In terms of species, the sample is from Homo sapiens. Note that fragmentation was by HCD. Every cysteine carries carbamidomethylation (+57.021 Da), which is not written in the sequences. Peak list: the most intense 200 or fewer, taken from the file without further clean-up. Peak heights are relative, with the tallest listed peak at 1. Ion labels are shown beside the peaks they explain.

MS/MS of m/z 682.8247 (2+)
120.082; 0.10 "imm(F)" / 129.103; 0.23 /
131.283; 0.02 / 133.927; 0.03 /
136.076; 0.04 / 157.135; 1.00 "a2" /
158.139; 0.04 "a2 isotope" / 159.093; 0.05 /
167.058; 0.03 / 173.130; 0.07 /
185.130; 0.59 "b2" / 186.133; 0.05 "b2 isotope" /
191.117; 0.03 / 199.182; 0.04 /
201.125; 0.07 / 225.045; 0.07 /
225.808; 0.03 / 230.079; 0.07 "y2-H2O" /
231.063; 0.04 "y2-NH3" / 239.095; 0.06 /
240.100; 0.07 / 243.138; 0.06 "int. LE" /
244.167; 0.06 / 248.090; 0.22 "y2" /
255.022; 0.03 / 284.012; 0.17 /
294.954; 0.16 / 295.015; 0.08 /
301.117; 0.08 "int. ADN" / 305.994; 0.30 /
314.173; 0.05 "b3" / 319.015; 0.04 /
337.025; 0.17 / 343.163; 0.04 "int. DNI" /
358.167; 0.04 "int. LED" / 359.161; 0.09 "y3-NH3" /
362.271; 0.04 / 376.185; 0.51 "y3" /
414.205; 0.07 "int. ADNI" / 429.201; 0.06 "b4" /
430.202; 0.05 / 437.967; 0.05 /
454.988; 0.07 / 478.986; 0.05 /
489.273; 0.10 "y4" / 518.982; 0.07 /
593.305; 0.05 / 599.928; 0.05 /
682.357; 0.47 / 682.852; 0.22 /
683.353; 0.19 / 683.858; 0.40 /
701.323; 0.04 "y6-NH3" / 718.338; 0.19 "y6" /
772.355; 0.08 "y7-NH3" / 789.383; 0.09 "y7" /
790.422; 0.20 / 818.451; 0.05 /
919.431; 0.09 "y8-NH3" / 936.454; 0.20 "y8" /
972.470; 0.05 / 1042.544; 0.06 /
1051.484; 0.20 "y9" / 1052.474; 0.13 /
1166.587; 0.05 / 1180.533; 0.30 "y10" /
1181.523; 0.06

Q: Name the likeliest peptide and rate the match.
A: ALEDFADNIKND (0.99)